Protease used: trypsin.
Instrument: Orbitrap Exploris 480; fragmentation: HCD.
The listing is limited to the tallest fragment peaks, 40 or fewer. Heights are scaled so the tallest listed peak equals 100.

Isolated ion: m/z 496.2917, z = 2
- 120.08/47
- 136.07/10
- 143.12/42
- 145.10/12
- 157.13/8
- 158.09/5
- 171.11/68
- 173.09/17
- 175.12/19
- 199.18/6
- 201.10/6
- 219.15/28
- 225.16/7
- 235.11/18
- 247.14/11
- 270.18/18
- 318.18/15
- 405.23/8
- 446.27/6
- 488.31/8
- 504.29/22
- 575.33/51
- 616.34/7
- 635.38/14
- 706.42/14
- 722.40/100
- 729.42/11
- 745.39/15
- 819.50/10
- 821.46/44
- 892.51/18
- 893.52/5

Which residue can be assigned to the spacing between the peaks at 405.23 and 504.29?
Peak-to-peak difference 99.06; matches valine (V), residue mass 99.07.

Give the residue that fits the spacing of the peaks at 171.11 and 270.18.
Subtraction gives 99.07, which matches the residue mass of valine (V) (99.07).

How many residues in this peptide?
Length: 9 residues.

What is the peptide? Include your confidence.
VAVFAVMVR
Conf.: very high, 99%
Competing matches: -

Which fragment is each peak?
120.08 imm F
143.12 a2
158.09 y1-NH3
171.11 b2
175.12 y1
219.15 internal VF-CO
247.14 internal VF
270.18 b3
318.18 internal AVF
405.23 y3
504.29 y4
575.33 y5
722.40 y6
821.46 y7
892.51 y8

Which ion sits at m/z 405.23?
At m/z 405.23 the ion is y3, which denotes the last 3 residues (MVR), charge 1+.

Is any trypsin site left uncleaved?
Zero missed sites.

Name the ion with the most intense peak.
The ion observed at m/z 722.40 is y6. It represents the last 6 residues (FAVMVR), charge 1+.